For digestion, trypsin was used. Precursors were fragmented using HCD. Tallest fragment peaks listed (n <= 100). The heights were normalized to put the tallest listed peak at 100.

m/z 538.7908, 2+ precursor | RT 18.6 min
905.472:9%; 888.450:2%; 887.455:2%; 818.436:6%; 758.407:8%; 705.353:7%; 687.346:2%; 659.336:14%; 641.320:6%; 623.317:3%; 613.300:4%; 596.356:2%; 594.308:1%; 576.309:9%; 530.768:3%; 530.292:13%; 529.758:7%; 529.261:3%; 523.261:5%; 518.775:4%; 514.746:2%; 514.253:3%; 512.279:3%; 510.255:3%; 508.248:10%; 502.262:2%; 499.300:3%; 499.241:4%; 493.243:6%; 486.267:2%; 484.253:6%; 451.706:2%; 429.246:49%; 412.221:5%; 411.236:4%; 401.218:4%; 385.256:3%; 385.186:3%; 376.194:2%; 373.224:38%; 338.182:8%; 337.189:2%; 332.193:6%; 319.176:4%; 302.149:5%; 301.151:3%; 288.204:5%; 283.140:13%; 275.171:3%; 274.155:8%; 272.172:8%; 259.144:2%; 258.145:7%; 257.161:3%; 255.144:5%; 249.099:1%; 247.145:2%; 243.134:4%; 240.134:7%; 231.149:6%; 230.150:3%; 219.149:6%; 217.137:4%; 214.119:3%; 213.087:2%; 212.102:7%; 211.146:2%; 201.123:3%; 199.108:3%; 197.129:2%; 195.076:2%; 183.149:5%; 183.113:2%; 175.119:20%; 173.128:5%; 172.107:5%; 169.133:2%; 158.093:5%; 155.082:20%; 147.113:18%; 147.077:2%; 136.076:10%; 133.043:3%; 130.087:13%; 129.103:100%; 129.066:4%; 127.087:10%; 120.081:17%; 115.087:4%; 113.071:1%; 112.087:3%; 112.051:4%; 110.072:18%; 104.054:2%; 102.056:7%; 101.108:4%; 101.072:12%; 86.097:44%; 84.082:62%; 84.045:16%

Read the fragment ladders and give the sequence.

Precursor (2+) at m/z 538.7908: neutral mass 1075.567 Da.

y series, read from the C-terminus, starting from water plus a proton (19.018):
y1 147.113: +128.095 = K
y2 275.171: +128.058 = Q
y3 332.193: +57.022 = G
y4 429.246: +97.053 = P
y5 530.292: +101.046 = T
y6 659.336: +129.044 = E
y7 758.407: +99.071 = V
y8 905.472: +147.065 = F
What remains between the final y ion and the whole peptide (MH+)? 171.10 = K with the terminal +43.01

b ions: N-terminus first, starting mass one proton (1.007):
b1 172.107: +171.100 = K with the terminal +43.01
b2 319.176: +147.069 = F

The peptide matched here is (carb)-KFVETPGQK; its mass is calculated as 1075.566 Da.

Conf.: firm, 99%
What each peak is:
immonium E-H2O	84.045
immonium K-NH3	84.082
immonium Q	101.072
immonium K	101.108
immonium E	102.056
immonium F	120.081
y1-H2O	129.103
y1-NH3	130.087
y1	147.113
b1	172.107
y2-H2O	257.161
y2-NH3	258.145
y2	275.171
internal PGQ	283.140
b2-NH3	302.149
b2	319.176
y3	332.193
b3-NH3	401.218
y4-H2O	411.236
y4-NH3	412.221
y4	429.246
y5-H2O	512.279
y5	530.292
y6-H2O	641.320
y6	659.336
y7	758.407
y8-H2O	887.455
y8-NH3	888.450
y8	905.472